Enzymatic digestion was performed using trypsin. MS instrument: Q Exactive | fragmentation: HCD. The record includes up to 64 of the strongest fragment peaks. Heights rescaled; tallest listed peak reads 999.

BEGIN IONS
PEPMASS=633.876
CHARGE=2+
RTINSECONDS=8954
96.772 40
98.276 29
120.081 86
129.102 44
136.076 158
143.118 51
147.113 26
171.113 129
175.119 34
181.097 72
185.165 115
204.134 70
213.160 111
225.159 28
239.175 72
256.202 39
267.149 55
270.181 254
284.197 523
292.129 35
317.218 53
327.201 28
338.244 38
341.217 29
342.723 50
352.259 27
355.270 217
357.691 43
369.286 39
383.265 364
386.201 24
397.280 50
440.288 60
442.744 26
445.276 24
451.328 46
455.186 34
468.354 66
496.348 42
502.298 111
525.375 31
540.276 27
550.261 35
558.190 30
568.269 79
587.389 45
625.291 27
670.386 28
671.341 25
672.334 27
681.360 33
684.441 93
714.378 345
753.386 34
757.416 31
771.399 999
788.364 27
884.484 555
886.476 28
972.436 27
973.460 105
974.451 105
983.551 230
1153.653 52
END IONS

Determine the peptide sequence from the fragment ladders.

Neutral precursor mass: 1265.737 Da, from m/z 633.876 at charge 2+.

For the y series, read from the C-terminus and start from water plus a proton (19.018):
y1 147.113: +128.095 = K
y2 204.134: +57.021 = G
y3 317.218: +113.084 = L/I
y? 445.276: +128.058 = a gap that fits Q, or A + G (order open)
y? 502.298: +57.022 = G
y? 714.378: +212.080 = a gap that fits D + P (order open)
y? 771.399: +57.021 = G
y? 884.484: +113.085 = L/I
y? 983.551: +99.067 = V
y? 1153.653: +170.102 = a gap that fits A + V, or G + L/I (order open)
From the end of the y ladder to the whole peptide (MH+): 113.09 = L/I

b series from the N-terminal end, starting value H+ (1.007):
b2 171.113: +170.106 = a gap that fits A + V, or G + L/I (order open)
b3 284.197: +113.084 = L/I
b4 383.265: +99.068 = V
b5 496.348: +113.083 = L/I

The complement of y 1153.653 lies 57.01 from b 171.113: G

Reading, N- to C-terminus: LGLVLG<gap 212.080>G<gap 128.058>LGK (unresolved stretches are given as masses). Any L could be I.

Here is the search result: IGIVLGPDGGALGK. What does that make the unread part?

PD weighs 212.080, for the gap of 212.080.
GA weighs 128.059, for the gap of 128.058.
Whole peptide: calculated 1265.734 Da, measured 1265.737.

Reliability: 0.99
Marked peaks: y1-H2O 129.102, a2 143.118, y1 147.113, b2 171.113, int. IV-CO 185.165, y2 204.134, int. IV 213.160, a3 256.202, int. GIV 270.181, b3 284.197, y3 317.218, a4 355.270, y8(2+) 357.691, b4 383.265, y9(2+) 386.201, y10(2+) 442.744, y5 445.276, a5 468.354, b5 496.348, y6 502.298, y8 714.378, y9-H2O 753.386, y9 771.399, y10 884.484, y11 983.551, y13 1153.653